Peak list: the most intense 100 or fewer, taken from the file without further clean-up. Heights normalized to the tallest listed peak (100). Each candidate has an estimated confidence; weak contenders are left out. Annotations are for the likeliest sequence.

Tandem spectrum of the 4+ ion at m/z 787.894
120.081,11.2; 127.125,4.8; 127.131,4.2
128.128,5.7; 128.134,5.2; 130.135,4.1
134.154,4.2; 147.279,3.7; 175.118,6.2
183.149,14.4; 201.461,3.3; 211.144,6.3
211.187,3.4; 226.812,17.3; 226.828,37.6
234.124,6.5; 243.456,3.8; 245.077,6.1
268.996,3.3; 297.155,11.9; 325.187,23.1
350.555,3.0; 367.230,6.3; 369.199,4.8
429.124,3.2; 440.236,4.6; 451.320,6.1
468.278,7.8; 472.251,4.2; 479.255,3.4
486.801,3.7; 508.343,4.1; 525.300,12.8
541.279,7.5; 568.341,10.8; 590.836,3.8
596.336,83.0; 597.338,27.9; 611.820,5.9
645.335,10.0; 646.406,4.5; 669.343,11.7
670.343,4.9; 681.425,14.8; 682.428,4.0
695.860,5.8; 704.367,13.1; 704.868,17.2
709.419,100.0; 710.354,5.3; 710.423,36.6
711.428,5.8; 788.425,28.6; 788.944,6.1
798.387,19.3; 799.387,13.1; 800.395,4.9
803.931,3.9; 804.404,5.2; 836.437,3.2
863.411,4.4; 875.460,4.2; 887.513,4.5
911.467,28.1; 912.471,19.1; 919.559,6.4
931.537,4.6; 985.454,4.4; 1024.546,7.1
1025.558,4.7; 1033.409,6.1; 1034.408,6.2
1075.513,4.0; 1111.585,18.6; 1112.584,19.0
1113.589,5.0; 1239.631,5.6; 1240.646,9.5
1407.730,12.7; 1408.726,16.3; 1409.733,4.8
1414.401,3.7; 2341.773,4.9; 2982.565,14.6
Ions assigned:
120.081,imm. F
127.125,tag reporter
127.131,tag reporter
128.128,tag reporter
128.134,tag reporter
130.135,tag reporter
134.154,tag reporter
175.118,y1
183.149,IP-CO internal
211.144,IP internal
245.077,DE internal
297.155,PAQ internal
325.187,PIN internal
369.199,y3
440.236,y4
468.278,b1
472.251,PINF internal
525.300,b2
541.279,y5
568.341,a3
596.336,b3
597.338,b3 13C
611.820,y11-NH3 2+
669.343,y6
670.343,y6 13C
681.425,a4
682.428,a4 13C
695.860,y13-NH3 2+
704.367,y13 2+
704.868,y13 2+ 13C
709.419,b4
710.423,b4 13C
711.428,b4 13C2
798.387,y7
799.387,y7 13C
800.395,y7 13C2
911.467,y8
912.471,y8 13C
919.559,b6
1024.546,y9
1025.558,y9 13C
1111.585,y10
1112.584,y10 13C
1113.589,y10 13C2
1239.631,y11
1407.730,y13
1408.726,y13 13C
1409.733,y13 13C2
Best match: (tmtpro)-YGAIPINFDEDSDPAQSIIEQTAGHR (very high)
Modified residues: a TMTpro tag on the N-terminus
Share of listed intensity explained: 73%
Backbone bonds with an ion: 16 of 25
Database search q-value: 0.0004
Precursor neutral mass: 3147.547 Da

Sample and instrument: Proteolysis: trypsin. Instrument used: Orbitrap Fusion Lumos.